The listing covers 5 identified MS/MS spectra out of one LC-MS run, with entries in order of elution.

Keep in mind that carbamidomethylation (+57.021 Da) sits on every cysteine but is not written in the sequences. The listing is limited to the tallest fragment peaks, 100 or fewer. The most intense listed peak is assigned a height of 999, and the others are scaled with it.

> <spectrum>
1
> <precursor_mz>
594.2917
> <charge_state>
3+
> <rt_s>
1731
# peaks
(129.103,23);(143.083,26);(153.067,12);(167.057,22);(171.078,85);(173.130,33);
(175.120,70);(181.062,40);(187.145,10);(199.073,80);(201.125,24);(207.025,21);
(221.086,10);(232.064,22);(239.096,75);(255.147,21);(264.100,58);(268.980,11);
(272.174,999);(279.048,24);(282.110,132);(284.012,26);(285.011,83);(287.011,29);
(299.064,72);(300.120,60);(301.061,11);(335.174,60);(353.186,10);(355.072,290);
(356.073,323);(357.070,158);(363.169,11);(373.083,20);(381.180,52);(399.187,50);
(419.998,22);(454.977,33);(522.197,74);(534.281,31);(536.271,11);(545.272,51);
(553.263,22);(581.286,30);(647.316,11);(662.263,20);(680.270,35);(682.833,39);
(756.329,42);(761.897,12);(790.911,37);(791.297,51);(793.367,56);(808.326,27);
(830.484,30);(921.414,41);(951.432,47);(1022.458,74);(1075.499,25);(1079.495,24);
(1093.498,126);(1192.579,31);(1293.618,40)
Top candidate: (+42.01)-SSTVATLQGTPDHGDPR
How sure: 0.99
Alternative assignments: none
Explained peaks: 272.174 y2+, 199.073 b2-H2O+, 522.197 PDHGD internal, 175.120 y1+, 300.120 b3-H2O+, 793.367 y7+, 399.187 b4-H2O+, 951.432 y9+, 1293.618 y12+, 682.833 y13++, 1192.579 y11+, 581.286 y5+, 1079.495 y10+, 255.147 y2-NH3+, 647.316 y12++

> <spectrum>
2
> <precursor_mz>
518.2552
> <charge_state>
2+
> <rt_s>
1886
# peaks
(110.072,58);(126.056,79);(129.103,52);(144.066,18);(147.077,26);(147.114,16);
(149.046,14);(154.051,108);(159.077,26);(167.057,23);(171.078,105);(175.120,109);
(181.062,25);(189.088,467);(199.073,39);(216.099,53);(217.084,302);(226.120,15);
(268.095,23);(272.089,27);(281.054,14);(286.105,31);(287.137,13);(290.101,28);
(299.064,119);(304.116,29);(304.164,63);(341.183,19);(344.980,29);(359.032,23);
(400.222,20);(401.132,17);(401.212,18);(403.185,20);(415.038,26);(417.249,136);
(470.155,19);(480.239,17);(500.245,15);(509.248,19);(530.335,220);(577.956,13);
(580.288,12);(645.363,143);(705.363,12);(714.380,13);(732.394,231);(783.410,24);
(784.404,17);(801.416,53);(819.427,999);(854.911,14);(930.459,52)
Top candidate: SQ(+0.98)SSDLLER
How sure: 0.99
Alternative assignments: none
Explained peaks: 819.427 y7+, 189.088 a2+, 217.084 b2+, 732.394 y6+, 530.335 y4+, 645.363 y5+, 417.249 y3+, 175.120 y1+, 304.164 y2+, 801.416 y7-H2O+, 930.459 y8-H2O+, 199.073 b2-H2O+, 286.105 b3-H2O+, 304.116 b3+, 290.101 SSD internal, 272.089 SSD-H2O internal, 400.222 y3-NH3+, 403.185 SSDL internal, 509.248 precursor-H2O++, 401.212 y7-H2O++, 287.137 y2-NH3+, 714.380 y6-H2O+

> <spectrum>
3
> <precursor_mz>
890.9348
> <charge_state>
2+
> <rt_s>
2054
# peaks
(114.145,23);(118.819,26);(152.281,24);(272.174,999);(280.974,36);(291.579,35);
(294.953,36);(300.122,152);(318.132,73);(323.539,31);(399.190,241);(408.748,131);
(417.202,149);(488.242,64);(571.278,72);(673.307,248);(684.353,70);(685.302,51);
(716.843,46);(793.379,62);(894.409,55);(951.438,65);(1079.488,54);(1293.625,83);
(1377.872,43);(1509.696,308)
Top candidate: (+42.01)-SSTVATLQGTPDHGDPR
How sure: 0.90
Alternative assignments: none
Explained peaks: 272.174 y2+, 1509.696 b15+, 399.190 b4-H2O+, 300.122 b3-H2O+, 417.202 b4+, 1293.625 y12+, 318.132 b3+, 571.278 b6-H2O+, 684.353 b7-H2O+, 951.438 y9+, 488.242 b5+, 894.409 y8+, 1079.488 y10+

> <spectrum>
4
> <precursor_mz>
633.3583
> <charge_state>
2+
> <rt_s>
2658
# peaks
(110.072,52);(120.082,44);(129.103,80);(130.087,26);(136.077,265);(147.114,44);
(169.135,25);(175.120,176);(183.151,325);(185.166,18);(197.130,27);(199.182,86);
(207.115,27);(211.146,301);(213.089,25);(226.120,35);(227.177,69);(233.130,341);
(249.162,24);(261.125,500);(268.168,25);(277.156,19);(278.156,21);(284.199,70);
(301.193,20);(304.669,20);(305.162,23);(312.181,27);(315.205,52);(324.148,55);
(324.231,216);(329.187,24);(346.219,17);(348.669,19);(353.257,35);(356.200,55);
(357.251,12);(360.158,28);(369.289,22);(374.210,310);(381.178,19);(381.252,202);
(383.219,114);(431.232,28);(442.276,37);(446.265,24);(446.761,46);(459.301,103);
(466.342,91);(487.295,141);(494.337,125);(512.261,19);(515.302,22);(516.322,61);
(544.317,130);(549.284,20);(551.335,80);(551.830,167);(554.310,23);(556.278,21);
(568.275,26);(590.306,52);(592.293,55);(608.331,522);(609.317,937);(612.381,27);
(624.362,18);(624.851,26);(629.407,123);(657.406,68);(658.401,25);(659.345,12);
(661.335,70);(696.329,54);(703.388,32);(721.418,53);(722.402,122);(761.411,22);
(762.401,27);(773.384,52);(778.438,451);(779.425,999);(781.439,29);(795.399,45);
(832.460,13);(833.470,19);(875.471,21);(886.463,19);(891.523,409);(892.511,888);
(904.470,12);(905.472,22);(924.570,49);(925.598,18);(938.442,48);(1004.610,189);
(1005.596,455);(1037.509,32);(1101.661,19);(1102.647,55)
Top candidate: YPILGIPQ(+0.98)AHR
How sure: 0.99
Alternative assignments: none
Explained peaks: 779.425 y7+, 609.317 y5+, 892.511 y8+, 261.125 b2+, 1005.596 y9+, 233.130 a2+, 183.151 PI-CO internal, 374.210 b3+, 211.146 PI internal, 136.077 Imm-Y, 324.231 PIL internal, 381.252 PILG internal, 175.120 y1+, 551.830 y10++, 487.295 b4+, 544.317 b5+, 494.337 PILGI internal, 629.407 a6+, 722.402 y6+, 383.219 y3+, 459.301 a4+, 199.182 IL-CO internal, 284.199 ILG internal, 227.177 IL internal, 657.406 b6+, 516.322 a5+, 1102.647 y10+, 356.200 b3-H2O+, 592.293 y5-NH3+, 110.072 Imm-H, 446.761 y8++, 762.401 y7-NH3+, 312.181 y2+, 624.851 precursor-NH3++, 268.168 GIP internal, 305.162 y5++, 875.471 y8-NH3+, 512.261 y4+, 624.362 precursor-H2O++, 346.219 a3+

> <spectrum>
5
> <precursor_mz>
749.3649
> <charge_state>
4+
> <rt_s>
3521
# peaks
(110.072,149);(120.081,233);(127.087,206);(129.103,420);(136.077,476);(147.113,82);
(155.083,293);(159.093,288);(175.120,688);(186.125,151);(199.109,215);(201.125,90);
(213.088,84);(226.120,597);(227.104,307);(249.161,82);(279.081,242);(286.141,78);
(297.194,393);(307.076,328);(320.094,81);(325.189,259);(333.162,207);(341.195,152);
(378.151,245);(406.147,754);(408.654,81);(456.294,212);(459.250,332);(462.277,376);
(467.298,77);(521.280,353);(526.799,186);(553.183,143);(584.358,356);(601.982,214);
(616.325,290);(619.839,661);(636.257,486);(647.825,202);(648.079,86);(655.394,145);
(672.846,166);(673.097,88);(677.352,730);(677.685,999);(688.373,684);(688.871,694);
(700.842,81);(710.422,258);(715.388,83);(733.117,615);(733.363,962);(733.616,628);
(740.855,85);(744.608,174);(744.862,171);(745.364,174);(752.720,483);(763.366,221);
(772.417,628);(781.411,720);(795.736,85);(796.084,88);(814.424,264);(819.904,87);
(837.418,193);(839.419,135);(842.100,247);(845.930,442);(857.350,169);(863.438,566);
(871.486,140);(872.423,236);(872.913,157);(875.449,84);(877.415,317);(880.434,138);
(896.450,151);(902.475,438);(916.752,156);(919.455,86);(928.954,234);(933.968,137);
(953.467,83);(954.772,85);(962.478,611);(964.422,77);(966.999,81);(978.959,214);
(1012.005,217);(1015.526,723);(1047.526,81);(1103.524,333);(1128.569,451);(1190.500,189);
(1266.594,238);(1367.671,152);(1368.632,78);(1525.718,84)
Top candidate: CYVMGKPEPEIEWHWEGRPLLPDR
How sure: 0.90
Alternative assignments: none
Explained peaks: 677.685 y16+++ M+1, 677.352 y16+++, 1015.526 y16++, 781.411 y12++, 688.871 y11++ M+1, 175.120 y1+, 688.373 y11++, 619.839 y10++, 752.720 y18+++, 136.077 Imm-Y, 1128.569 y18++, 845.930 y13++, 902.475 y14++, 462.277 y8++, 521.280 y12+++, 459.250 y11+++, 159.093 Imm-W, 814.424 y20+++, 710.422 y6+, 601.982 y14+++, 837.418 y13-NH3++, 526.799 y9++, 744.862 precursor-H2O++++, 110.072 Imm-H, 966.999 y15++

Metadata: Taxon: Homo sapiens. The peptides result from digestion with trypsin. Fragmented using HCD.